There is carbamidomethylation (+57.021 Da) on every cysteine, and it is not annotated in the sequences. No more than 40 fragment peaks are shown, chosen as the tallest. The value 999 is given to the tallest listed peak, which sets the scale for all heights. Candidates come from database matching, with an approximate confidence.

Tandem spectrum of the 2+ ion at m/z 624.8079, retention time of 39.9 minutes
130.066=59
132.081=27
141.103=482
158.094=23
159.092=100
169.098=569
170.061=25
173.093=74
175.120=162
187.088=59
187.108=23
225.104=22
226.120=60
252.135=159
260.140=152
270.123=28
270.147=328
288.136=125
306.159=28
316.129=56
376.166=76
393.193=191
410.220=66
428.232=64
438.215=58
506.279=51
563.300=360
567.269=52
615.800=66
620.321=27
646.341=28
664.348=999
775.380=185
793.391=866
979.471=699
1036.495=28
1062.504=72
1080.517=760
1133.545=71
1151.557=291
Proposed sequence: PATWETGISMR (99%)
Theoretical neutral mass: 1247.5969 Da
Mass error: +3.5 ppm
Share of listed intensity explained: 93%
Cleavages seen: 10 of 10
Source protein: Neuropilin-1 (NRP1, O14786)
Precursor neutral mass: 1247.601 Da
Order not shown by the fragments: none
Fragment ions:
130.066=59 (none)
132.081=27 (none)
141.103=482 (a2)
158.094=23 (y1-NH3)
159.092=100 (immonium W)
169.098=569 (b2)
170.061=25 (none)
173.093=74 (internal-AT)
175.120=162 (y1)
187.088=59 (none)
187.108=23 (none)
225.104=22 (none)
226.120=60 (none)
252.135=159 (b3-H2O)
260.140=152 (internal-TW-CO)
270.123=28 (internal-TW-H2O)
270.147=328 (b3)
288.136=125 (internal-TW)
306.159=28 (y2)
316.129=56 (internal-WE)
376.166=76 (y3-NH3)
393.193=191 (y3)
410.220=66 (none)
428.232=64 (none)
438.215=58 (b4-H2O)
506.279=51 (y4)
563.300=360 (y5)
567.269=52 (none)
615.800=66 (parent-H2O^2)
620.321=27 (none)
646.341=28 (y6-H2O)
664.348=999 (y6)
775.380=185 (y7-H2O)
793.391=866 (y7)
979.471=699 (y8)
1036.495=28 (none)
1062.504=72 (y9-H2O)
1080.517=760 (y9)
1133.545=71 (y10-H2O)
1151.557=291 (y10)

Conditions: Species sampled: Homo sapiens. Enzyme: trypsin. These are HCD spectra.